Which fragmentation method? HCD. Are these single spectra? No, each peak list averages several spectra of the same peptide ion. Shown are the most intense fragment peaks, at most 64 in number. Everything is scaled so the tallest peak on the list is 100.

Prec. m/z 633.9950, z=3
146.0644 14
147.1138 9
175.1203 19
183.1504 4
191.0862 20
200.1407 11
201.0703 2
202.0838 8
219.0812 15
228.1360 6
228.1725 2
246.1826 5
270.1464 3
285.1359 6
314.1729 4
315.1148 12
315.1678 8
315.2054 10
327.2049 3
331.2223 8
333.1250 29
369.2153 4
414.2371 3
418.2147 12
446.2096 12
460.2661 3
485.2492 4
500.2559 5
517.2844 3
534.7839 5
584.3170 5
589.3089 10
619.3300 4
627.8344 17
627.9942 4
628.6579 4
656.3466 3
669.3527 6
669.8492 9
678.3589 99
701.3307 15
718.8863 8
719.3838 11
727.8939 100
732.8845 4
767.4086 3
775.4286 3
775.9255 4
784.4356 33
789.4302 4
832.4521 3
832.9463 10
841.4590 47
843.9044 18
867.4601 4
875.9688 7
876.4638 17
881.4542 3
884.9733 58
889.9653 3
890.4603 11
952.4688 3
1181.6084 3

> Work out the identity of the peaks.
y1 (175.1203), y2 (331.2223), y3 (460.2661), y4 (589.3089), y7^2 (485.2492), y8^2 (534.7839), y9^2 (584.3170), y10^2 (627.8344), y11^2 (678.3589), y12^2 (727.8939), y13^2 (784.4356), y14^2 (841.4590), y15^2 (884.9733), b2 (219.0812), b3 (333.1250), b4 (446.2096), b12^2 (656.3466), y7-NH3 (952.4688), y11-H2O^2 (669.3527), y11-NH3^2 (669.8492), y12-H2O^2 (718.8863), y12-NH3^2 (719.3838), y13-H2O^2 (775.4286), y13-NH3^2 (775.9255), y14-NH3^2 (832.9463), y15-H2O^2 (875.9688), y15-NH3^2 (876.4638), b2-H2O (201.0703), b3-H2O (315.1148), a2 (191.0862), a4 (418.2147), precursor-H2O^3 (627.9942), int. NL-CO (200.1407), int. SN (202.0838), int. NL (228.1360), int. VK (228.1725), int. SNL (315.1678), int. NLV (327.2049), int. SNLV (414.2371)

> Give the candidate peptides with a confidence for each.
MSNLVTSVVKHDEERR
Conf.: secure, 99%
Also possible: -

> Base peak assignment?
The signal at m/z 727.8939 is annotated y12^2: the last 12 residues (VTSVVKHDEERR), charge 2+.

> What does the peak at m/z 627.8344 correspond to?
m/z 627.8344 = y10^2; the last 10 residues (SVVKHDEERR), charge 2+.

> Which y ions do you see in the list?
y1, y2, y3, y4, y7, y8, y9, y10, y11, y12, y13, y14 and y15.